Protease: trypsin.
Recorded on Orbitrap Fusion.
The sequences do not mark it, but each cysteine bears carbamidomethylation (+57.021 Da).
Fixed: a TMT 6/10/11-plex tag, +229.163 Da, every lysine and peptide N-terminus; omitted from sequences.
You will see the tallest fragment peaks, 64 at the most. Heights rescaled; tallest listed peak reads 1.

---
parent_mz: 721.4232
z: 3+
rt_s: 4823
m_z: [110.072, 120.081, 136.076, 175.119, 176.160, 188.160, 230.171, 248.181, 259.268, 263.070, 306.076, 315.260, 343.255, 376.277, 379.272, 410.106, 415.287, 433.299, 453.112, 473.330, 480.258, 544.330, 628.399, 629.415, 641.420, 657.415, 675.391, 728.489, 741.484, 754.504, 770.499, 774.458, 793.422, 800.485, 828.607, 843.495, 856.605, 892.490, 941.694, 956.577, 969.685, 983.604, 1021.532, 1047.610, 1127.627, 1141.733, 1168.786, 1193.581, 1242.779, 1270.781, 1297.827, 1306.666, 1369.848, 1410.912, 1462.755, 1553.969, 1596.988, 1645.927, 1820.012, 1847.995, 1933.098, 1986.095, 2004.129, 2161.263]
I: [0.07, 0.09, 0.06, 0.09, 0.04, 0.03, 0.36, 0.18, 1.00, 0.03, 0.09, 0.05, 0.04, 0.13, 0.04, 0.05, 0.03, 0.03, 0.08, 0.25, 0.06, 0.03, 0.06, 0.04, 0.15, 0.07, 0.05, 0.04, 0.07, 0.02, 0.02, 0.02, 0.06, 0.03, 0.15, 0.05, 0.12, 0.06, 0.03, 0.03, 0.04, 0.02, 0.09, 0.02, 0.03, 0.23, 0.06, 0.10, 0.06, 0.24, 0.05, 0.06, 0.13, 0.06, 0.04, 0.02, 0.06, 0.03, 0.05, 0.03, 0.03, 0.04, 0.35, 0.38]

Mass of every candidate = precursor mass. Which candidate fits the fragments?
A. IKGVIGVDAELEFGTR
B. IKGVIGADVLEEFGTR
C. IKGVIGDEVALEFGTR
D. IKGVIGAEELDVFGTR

IKGVIGDEVALEFGTR, option C.

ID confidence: confident
Annotation:
| m/z | ion |
|---|---|
| 175.119 | y(1) +R |
| 480.258 | y(4) +FGT |
| 793.422 | y(7) +ALE |
| 892.490 | y(8) +V |
| 1021.532 | y(9) +E |
| 1193.581 | y(11) +GD |
| 1306.666 | y(12) +I |
| 1462.755 | y(14) +GV |
| 1820.012 | y(15) +K |
| 343.255 | b(1) +I |
| 379.272 | b(3)++ +KG |
| 856.605 | b(4) +V |
| 969.685 | b(5) +I |
| 1141.733 | b(7) +GD |
| 1270.781 | b(8) +E |
| 1369.848 | b(9) +V |
| 1553.969 | b(11) +AL |
| 315.260 | a(1) |
| 828.607 | a(4) |
| 941.694 | a(5) |
| 1242.779 | a(8) |
| 120.081 | imm. F |
| 230.171 | cleaved tag |